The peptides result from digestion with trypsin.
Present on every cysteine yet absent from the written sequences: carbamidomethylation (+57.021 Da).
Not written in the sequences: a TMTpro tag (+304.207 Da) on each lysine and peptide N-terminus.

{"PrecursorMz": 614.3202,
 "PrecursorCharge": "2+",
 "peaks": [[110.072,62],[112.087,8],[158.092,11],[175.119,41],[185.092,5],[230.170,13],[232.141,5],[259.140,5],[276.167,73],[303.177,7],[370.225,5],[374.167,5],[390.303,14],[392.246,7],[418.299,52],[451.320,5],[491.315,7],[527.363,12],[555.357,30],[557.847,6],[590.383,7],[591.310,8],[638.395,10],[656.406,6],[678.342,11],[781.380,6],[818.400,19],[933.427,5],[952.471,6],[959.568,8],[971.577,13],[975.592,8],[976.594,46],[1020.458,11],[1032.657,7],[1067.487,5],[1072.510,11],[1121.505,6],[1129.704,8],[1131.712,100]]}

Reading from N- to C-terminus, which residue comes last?
That is arginine (R).

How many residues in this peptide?
Number of residues: 8.

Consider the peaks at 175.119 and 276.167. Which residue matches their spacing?
Between the peaks lies a gap of 101.048, matching threonine (T), for which the residue mass is 101.048.

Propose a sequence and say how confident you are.
SVVCSDTR 0.98

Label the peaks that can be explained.
175.119 -> y1, 276.167 -> y2, 392.246 -> b1, 491.315 -> b2, 590.383 -> b3, 952.471 -> b6, 158.092 -> y1-NH3, 259.140 -> y2-NH3, 374.167 -> y3-NH3, 112.087 -> imm. R-NH3

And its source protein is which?
STING ER exit protein (STEEP1, Q9H5V9), residues 8 to 15.

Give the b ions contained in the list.
b1, b2, b3 and b6.

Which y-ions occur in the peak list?
y1 and y2.

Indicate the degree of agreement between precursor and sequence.
m/z (calc) = 614.3198; error = +0.7 ppm.